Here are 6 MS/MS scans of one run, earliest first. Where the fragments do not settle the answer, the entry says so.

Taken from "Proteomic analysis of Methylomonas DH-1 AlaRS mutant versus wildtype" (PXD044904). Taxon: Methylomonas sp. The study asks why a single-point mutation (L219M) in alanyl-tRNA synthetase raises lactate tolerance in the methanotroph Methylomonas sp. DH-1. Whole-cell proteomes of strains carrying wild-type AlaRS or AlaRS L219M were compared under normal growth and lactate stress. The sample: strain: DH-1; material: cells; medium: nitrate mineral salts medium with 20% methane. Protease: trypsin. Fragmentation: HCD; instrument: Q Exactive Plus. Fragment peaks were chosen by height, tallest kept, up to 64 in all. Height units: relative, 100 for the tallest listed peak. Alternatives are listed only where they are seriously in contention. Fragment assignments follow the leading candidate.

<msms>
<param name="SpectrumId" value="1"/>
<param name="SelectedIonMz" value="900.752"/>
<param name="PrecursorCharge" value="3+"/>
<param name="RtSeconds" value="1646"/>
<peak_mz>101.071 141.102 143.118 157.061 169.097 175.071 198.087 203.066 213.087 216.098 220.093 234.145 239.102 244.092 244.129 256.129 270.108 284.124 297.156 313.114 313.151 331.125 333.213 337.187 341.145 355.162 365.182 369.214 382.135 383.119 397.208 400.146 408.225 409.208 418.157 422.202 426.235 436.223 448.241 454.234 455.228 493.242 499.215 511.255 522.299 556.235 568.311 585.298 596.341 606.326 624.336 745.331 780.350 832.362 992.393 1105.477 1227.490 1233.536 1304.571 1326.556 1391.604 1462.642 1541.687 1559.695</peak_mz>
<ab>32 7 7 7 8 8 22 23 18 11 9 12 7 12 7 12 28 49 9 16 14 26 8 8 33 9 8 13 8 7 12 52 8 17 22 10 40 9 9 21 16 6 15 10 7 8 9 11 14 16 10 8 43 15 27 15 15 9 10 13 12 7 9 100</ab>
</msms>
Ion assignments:
- imm(Q), 101.071
- internal-PA-CO, 141.102
- internal-PA, 169.097
- a2, 175.071
- internal-QS-H2O, 198.087
- b2, 203.066
- internal-PD, 213.087
- internal-QS, 216.098
- y2, 234.145
- internal-DQ, 244.092
- internal-SVG, 244.129
- internal-PAS, 256.129
- internal-GPD, 270.108
- internal-PDA, 284.124
- b3-H2O, 313.114
- b3, 331.125
- y3, 333.213
- internal-GPDA, 341.145
- internal-LPAS, 369.214
- internal-PDAL, 397.208
- b4-H2O, 400.146
- b4, 418.157
- y4, 448.241
- internal-PASAQ, 455.228
- b5-H2O, 499.215
- b6-H2O, 556.235
- internal-PASAQI, 568.311
- y5, 585.298
- y6, 745.331
- y14²⁺, 780.350
- y7, 832.362
- y8, 992.393
- y9, 1105.477
- y10, 1233.536
- y11, 1304.571
- y12, 1391.604
- y13, 1462.642
- y14-H2O, 1541.687
- y14, 1559.695
Rank 1: SDQSVGLGPDALPASAQIC(cam)SC(cam)HDVSK selected as M+1
Confidence: 99%
PTMs: carbamidomethylation on C19 and carbamidomethylation on C21

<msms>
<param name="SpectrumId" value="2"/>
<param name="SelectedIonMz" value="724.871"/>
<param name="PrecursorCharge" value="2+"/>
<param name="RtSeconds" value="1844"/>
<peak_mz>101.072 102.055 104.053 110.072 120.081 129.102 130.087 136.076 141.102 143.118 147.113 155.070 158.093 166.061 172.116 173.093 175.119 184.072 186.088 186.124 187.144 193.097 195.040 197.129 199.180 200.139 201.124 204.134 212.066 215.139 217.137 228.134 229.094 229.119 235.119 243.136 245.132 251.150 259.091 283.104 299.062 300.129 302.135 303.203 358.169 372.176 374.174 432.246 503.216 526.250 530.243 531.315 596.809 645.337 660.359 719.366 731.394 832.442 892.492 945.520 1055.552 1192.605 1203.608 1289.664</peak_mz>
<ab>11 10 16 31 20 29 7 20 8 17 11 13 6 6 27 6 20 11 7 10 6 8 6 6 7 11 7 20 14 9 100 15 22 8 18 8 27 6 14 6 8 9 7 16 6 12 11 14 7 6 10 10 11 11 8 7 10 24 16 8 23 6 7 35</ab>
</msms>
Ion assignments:
- imm(E), 102.055
- imm(M), 104.053
- y1-H2O, 129.102
- y1-NH3, 130.087
- y1, 147.113
- y2-H2O, 186.124
- y2, 204.134
- a2, 217.137
- b2, 245.132
- internal-TAE, 302.135
- y3, 303.203
- internal-IEE, 372.176
- b3, 374.174
- y4, 432.246
- b4, 503.216
- y5, 531.315
- y6, 660.359
- y7, 731.394
- y8, 832.442
- y9, 945.520
- y11, 1203.608
Rank 1: MIEEITAEVEVGK selected as M+1
Confidence: 99%
PTMs: none

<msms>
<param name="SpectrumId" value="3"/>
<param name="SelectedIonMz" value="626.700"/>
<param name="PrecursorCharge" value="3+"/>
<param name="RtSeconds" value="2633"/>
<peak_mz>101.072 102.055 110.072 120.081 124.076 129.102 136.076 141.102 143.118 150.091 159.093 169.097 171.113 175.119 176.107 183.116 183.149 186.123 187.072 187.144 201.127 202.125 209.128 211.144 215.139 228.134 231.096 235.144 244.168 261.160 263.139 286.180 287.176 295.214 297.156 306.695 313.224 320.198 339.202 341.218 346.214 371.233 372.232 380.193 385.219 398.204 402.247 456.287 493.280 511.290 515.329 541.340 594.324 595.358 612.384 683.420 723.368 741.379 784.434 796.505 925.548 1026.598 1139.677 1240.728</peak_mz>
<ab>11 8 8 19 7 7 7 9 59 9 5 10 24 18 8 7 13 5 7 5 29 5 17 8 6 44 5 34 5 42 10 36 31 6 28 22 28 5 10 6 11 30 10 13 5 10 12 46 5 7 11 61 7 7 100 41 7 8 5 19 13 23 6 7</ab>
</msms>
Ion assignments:
- imm(Q), 101.072
- imm(E), 102.055
- a2, 143.118
- b2, 171.113
- y1, 175.119
- b3, 228.134
- internal-PAQ, 297.156
- y5²⁺, 306.695
- a4, 313.224
- internal-PIQ, 339.202
- b4, 341.218
- y3-NH3, 385.219
- internal-PAQT, 398.204
- y3, 402.247
- internal-PAQTL, 511.290
- y4, 515.329
- y5-NH3, 595.358
- y5, 612.384
- y6, 683.420
- y7, 796.505
- y8, 925.548
- y9, 1026.598
- y10, 1139.677
- y11, 1240.728
Rank 1: GLGIPAQTLTEIAPIQVR selected as M+1
Confidence: 99%
PTMs: none

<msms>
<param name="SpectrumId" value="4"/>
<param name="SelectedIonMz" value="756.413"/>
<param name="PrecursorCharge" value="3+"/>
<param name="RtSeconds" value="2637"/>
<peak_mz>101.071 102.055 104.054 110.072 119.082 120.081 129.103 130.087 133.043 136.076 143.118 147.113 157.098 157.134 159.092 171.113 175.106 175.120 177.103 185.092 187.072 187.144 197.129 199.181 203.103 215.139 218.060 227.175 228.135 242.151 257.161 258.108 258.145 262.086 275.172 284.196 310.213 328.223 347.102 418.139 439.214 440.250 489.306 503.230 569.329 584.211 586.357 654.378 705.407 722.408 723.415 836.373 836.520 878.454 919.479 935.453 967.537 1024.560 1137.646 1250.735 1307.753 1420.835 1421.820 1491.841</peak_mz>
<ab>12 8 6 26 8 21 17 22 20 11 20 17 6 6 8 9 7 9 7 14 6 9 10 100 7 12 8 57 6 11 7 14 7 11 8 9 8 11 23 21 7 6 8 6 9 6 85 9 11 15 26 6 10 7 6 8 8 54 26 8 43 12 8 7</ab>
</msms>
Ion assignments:
- imm(Q), 101.071
- imm(E), 102.055
- imm(M), 104.054
- imm(H), 110.072
- y1-H2O, 129.103
- y1-NH3, 130.087
- imm(C(cam)), 133.043
- internal-IG-CO, 143.118
- y1, 147.113
- internal-IG, 171.113
- internal-TT-CO, 175.106
- internal-TT-H2O, 185.092
- internal-GE, 187.072
- internal-LT-CO, 187.144
- internal-LT-H2O, 197.129
- a2, 199.181
- internal-TT, 203.103
- internal-LT, 215.139
- internal-C(cam)G, 218.060
- b2, 227.175
- internal-LQ, 242.151
- y2-H2O, 257.161
- internal-GEA, 258.108
- y2-NH3, 258.145
- internal-TC(cam), 262.086
- y2, 275.172
- internal-IGL, 284.196
- b3-H2O, 310.213
- b3, 328.223
- internal-C(cam)GE, 347.102
- internal-C(cam)GEA, 418.139
- internal-GMLH, 439.214
- internal-PTLQ, 440.250
- y4, 489.306
- y10²⁺, 569.329
- y5, 586.357
- y12²⁺, 654.378
- y6-H2O, 705.407
- y6, 723.415
- y17²⁺, 919.479
- y8, 967.537
- y9, 1024.560
- y10, 1137.646
- y11, 1250.735
- y12, 1307.753
- y13, 1420.835
Rank 1: ILTTC(cam)GEAIGLLGMLHPTLQK selected as M+1
Confidence: 99%
PTMs: carbamidomethylation on C5

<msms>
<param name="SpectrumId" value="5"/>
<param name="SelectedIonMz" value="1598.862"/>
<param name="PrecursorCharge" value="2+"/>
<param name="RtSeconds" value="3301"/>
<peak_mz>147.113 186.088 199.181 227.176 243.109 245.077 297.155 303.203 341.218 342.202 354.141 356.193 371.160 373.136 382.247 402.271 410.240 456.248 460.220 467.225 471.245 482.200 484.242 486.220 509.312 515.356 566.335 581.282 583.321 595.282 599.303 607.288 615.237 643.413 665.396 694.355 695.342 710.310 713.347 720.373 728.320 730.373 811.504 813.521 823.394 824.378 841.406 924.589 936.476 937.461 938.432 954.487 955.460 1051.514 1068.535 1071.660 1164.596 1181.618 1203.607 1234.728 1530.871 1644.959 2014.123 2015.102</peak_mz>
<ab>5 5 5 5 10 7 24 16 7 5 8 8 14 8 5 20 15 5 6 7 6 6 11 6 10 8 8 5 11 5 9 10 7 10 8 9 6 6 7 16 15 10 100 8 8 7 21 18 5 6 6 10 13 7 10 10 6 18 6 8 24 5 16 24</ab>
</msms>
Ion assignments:
- y1, 147.113
- internal-QG, 186.088
- a2, 199.181
- b2, 227.176
- internal-QGG, 243.109
- internal-DE, 245.077
- internal-PAQ, 297.155
- y3, 303.203
- internal-INL, 341.218
- b3, 342.202
- internal-QIN, 356.193
- internal-DEQ, 373.136
- y4, 402.271
- internal-IPAQ, 410.240
- internal-PAQY, 460.220
- b4, 471.245
- internal-PGTDI, 484.242
- internal-IDEQ, 486.220
- internal-PAGAIV, 509.312
- y5, 515.356
- b5, 599.303
- internal-PAQYF, 607.288
- y7, 643.413
- b7-H2O, 695.342
- b7, 713.347
- internal-PAQYFL, 720.373
- y9, 811.504
- b8-H2O, 823.394
- b8-NH3, 824.378
- b8, 841.406
- y10, 924.589
- b9-H2O, 936.476
- b9-NH3, 937.461
- b9, 954.487
- b10-NH3, 1051.514
- b10, 1068.535
- y11, 1071.660
- b11-NH3, 1164.596
- b11, 1181.618
- y12, 1234.728
- y15, 1530.871
Rank 1: LIDEQGGQINLPGTDIPAQYFLPAGAIVGVK selected as M+2
Confidence: 50%
Lower-ranked matches: LLDEQGGQINLPGTDIPAQYFLPAGAIVGVK selected as M+2 - 50%
The I/L forms fit the peaks equally well.

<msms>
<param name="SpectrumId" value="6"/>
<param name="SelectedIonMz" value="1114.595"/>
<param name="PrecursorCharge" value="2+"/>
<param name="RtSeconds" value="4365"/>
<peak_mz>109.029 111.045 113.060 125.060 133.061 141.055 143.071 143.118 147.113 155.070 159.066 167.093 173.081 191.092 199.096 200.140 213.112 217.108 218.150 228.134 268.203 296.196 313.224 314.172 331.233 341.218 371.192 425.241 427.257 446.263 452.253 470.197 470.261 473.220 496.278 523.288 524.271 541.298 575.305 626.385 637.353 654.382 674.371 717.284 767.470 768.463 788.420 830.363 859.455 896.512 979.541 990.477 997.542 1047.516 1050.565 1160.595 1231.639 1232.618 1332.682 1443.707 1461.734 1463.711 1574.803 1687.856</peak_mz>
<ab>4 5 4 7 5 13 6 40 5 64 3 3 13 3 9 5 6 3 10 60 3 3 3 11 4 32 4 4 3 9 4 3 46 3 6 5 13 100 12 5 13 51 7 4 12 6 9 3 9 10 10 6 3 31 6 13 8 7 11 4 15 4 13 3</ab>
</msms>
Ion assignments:
- a1, 143.118
- y1, 147.113
- a2, 200.140
- y2, 218.150
- b2, 228.134
- a3, 313.224
- internal-IEA, 314.172
- y3, 331.233
- b3, 341.218
- internal-GIEA, 371.192
- internal-IEAL, 427.257
- y4, 446.263
- b4-H2O, 452.253
- b4, 470.261
- b5-H2O, 523.288
- b5, 541.298
- y5, 575.305
- a6, 626.385
- b6, 654.382
- y6, 674.371
- b7, 767.470
- y7, 788.420
- y8, 859.455
- b8, 896.512
- b9-H2O, 979.541
- b9, 997.542
- y10, 1047.516
- y11, 1160.595
- y12, 1231.639
- y13, 1332.682
- y14-H2O, 1443.707
- y14, 1461.734
- y15, 1574.803
Rank 1: (cam)-IGIEALIETALGMANVEDIAK
Confidence: 75%